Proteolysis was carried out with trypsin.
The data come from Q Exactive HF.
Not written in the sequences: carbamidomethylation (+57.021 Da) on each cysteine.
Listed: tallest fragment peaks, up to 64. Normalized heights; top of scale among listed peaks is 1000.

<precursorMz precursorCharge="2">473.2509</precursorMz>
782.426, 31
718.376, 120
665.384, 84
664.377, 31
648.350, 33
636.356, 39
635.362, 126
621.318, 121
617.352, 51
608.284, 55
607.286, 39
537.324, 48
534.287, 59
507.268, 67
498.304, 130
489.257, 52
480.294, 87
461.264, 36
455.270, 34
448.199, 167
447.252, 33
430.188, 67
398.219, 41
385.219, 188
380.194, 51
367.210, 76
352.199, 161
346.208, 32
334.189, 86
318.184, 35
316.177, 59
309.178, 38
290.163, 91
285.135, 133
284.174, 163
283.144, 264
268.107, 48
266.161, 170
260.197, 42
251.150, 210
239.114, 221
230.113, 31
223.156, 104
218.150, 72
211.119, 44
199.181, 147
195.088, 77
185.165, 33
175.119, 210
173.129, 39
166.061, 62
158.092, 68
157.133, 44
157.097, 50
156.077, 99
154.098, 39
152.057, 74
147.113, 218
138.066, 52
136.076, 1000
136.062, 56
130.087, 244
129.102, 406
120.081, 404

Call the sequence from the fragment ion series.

In neutral form, the 2+ precursor at m/z 473.2509 has a mass of 944.487 Da.

Take water plus a proton (19.018) as the start and read the y series from the C-terminus:
y1 147.113: +128.095 = K
y2 284.174: +137.061 = H
y3 385.219: +101.045 = T
y4 498.304: +113.085 = L/I
y5 635.362: +137.058 = H
y6 782.426: +147.064 = F
From the end of the y ladder to the whole peptide (MH+): 163.07 = Y

matched_peptide = YFHLTHK; calculated_mass = 944.487 Da. The masses do not tell L from I, so that choice is not read from the ladders.

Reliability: 99%
Annotated peaks: 147.113 -> y1; 284.174 -> y2; 385.219 -> y3; 498.304 -> y4; 635.362 -> y5; 318.184 -> y5²⁺; 782.426 -> y6; 448.199 -> b3; 129.102 -> y1-H2O; 130.087 -> y1-NH3; 266.161 -> y2-H2O; 367.210 -> y3-H2O; 480.294 -> y4-H2O; 617.352 -> y5-H2O; 309.178 -> y5-H2O²⁺; 430.188 -> b3-H2O; 283.144 -> a2; 211.119 -> internal TH-CO; 223.156 -> internal HL-CO; 239.114 -> internal TH; 251.150 -> internal HL; 285.135 -> internal FH; 334.189 -> internal HLT-H2O; 352.199 -> internal HLT; 398.219 -> internal FHL; 489.257 -> internal HLTH; 120.081 -> immonium F; 136.076 -> immonium Y